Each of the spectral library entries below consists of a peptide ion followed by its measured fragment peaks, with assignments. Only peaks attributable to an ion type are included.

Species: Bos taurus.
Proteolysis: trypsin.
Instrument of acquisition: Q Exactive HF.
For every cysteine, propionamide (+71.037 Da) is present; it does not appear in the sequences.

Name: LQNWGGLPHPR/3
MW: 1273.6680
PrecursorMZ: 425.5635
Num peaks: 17
110.071 13 H immonium
159.091 23 W immonium
175.118 31 y1
214.156 14 a2
225.123 21 b2-NH3
242.150 39 b2
253.645 33 y4++
272.171 35 y2
273.136 48 internal NW-CO
301.128 21 internal NW
367.209 11 y7++
415.170 13 internal NWGG
451.736 18 y8-NH3++
506.283 100 y4
572.784 19 y10-NH3++
676.387 25 y6
733.408 72 y7
Confidence in the match: very high, 99%

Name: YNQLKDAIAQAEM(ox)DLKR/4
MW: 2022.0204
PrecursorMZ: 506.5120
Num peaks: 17
175.118 77 y1
200.139 27 y3-NH3++
278.113 36 b2
339.685 29 y5++
406.172 33 b3
407.723 26 y7-CH4SO++
416.299 27 y3
428.254 26 internal LKDA
439.724 79 y7++
494.746 60 y8-H2O++
495.242 48 y8-NH3++
539.273 100 y9++
614.358 32 y5-CH4SO
678.358 38 y5
814.437 66 y7-CH4SO
833.408 55 b7
878.440 83 y7
Confidence in the match: very high, 99%

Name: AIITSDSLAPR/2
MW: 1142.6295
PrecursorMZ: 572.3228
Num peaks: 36
86.097 100 L/I immonium
157.134 79 a2
171.077 1 internal TS-H2O
175.119 5 y1
183.112 1 internal SL-H2O
185.128 70 b2
187.144 12 internal IT-CO
189.087 1 internal TS
197.129 5 internal IT-H2O
199.181 3 internal II-CO
201.124 2 internal SL
215.139 18 internal IT
227.176 1 internal II
255.145 5 y2-NH3
272.171 13 y2
298.213 10 b3
310.212 2 internal IIT-H2O
326.182 2 y3-NH3
328.224 2 internal IIT
343.209 11 y3
364.190 1 y7-H2O++
381.250 2 b4-H2O
399.261 4 b4
414.716 1 y8-H2O++
423.719 1 y8++
456.295 5 y4
471.258 4 y9-H2O++
480.258 1 y9++
543.325 25 y5
658.352 16 y6
727.373 2 y7-H2O
745.383 46 y7
828.417 2 y8-H2O
846.431 74 y8
941.500 2 y9-H2O
959.515 37 y9
Confidence in the match: very high, 99%